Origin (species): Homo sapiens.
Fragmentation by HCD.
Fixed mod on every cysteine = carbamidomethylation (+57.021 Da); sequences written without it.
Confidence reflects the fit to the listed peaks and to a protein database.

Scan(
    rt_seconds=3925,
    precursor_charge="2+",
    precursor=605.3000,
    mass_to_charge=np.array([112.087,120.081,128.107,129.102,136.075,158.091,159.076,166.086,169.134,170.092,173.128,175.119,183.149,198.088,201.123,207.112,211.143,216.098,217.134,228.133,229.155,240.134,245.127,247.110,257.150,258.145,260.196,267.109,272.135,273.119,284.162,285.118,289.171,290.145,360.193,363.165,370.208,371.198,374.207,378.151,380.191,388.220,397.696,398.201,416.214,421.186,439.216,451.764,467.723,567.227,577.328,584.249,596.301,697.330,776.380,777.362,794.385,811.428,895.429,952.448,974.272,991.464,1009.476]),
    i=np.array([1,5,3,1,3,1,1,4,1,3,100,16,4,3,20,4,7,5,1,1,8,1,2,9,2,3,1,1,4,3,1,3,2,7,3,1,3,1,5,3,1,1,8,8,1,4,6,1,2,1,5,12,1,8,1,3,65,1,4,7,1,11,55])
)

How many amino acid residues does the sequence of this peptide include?
11 residues.

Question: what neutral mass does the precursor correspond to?
1208.585 Da, i.e. (m/z − 1.00728) × 2.

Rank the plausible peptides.
SLGGTPLYMDR (99%)

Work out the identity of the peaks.
112.087: immonium R-NH3
136.075: immonium Y
158.091: y1-NH3+
159.076: int. GT
173.128: a2+
175.119: y1+
183.149: int. PL-CO
198.088: int. GGT-H2O
201.123: b2+
211.143: int. PL
216.098: int. GGT
228.133: int. LGG
240.134: b3-H2O+
258.145: b3+
272.135: y2-H2O+
273.119: y2-NH3+
290.145: y2+
374.207: int. PLY
388.220: a5+
397.696: y6++
398.201: b5-H2O+
416.214: b5+
421.186: y3+
439.216: y7-H2O++
467.723: y8-H2O++
567.227: y4-NH3+
584.249: y4+
697.330: y5+
776.380: y6-H2O+
777.362: y6-NH3+
794.385: y6+
895.429: y7+
952.448: y8+
991.464: y9-H2O+
1009.476: y9+

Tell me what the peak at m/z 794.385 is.
The signal at m/z 794.385 is annotated y6+: the last 6 residues (PLYMDR), charge 1+.

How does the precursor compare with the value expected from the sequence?
The calculated m/z is 605.3003, so the error is -0.4 ppm.

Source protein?
Alanine--glyoxylate aminotransferase (AGXT, P21549), residues 187 to 197.